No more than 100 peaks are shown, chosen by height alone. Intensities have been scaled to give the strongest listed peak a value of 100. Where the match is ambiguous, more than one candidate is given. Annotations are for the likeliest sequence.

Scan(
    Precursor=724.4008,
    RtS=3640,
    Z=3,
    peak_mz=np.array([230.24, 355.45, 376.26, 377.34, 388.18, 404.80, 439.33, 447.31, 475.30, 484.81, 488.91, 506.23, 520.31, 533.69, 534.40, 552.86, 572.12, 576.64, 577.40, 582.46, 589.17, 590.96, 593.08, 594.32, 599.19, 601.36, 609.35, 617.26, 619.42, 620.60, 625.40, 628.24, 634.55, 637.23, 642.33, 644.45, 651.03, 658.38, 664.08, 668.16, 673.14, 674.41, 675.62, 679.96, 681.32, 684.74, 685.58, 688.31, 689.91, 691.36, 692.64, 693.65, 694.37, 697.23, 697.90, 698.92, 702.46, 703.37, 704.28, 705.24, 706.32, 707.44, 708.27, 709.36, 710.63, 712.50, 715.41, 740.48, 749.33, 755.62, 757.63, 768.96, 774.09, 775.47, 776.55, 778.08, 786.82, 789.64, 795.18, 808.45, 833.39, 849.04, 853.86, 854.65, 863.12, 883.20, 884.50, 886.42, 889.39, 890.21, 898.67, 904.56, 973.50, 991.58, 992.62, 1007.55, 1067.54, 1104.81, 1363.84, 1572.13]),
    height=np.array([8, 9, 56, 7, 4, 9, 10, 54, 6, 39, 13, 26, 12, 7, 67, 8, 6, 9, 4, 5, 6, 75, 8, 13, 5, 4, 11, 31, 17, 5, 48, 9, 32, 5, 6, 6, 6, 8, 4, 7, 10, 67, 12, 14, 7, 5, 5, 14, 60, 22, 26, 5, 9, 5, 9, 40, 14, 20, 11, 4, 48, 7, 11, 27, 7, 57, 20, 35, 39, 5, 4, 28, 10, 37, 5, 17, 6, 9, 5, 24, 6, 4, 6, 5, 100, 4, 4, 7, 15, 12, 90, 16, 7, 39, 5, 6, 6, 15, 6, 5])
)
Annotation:
355.45: b4++
376.26: y1
377.34: y1 isotope
404.80: b5++
447.31: y2
484.81: b6++
534.40: b7++
552.86: y8++
590.96: b8++
617.26: y3
625.40: b9-H2O++
634.55: b9++
674.41: y4
681.32: a4
689.91: b10-H2O++
691.36: b4-H2O
698.92: b10++
709.36: b4
740.48: b11-H2O++
749.33: b11++
768.96: b12-H2O++
775.47: y5
776.55: y5 isotope
778.08: b12++
808.45: b5
863.12: b13++
886.42: y6-H2O
889.39: b14-H2O++
898.67: b14++
904.56: y6
973.50: y7-H2O
991.58: y7
992.62: y7 isotope
1067.54: b7
1363.84: y10
Best hit: [+229.1629]-DLNHVC[+57.0215]VISETGK[+42.0106]AK[+229.1629] (99%)
Molecular formula: C88[13C]8H161N23[15N]2O29S
Error: -0.7 ppm
Share of listed intensity explained: 63%
Bonds covered: 11 of 14
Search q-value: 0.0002
Organism: Homo sapiens
Observed mass: 2170.181 Da

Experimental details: This one is from Homo sapiens. Paired high grade serous ovarian cancer cell lines taken from three patients before and after acquiring platinum resistance were treated with carboplatin (8 and 24 hours) or vehicle, in biological triplicate, and profiled by multiomics to find pathways linked to resistance. These runs are the acetylome of the cell lines, multiplexed as six TMT-10plex groups, each with a pooled bridge channel. Sample details: material: cells; health: high grade serous ovarian cancer; extract: acetyl-lysine peptide enrichment (acetylome); multiplexed conditions: cell line pairs (platinum-sensitive and resistant), carboplatin 8 h, 24 h or vehicle, plus bridge channel. The enzyme used for digestion was trypsin. Precursors were fragmented using CID; instrument: Orbitrap Fusion. Fragment m/z values are accurate only to about 0.5.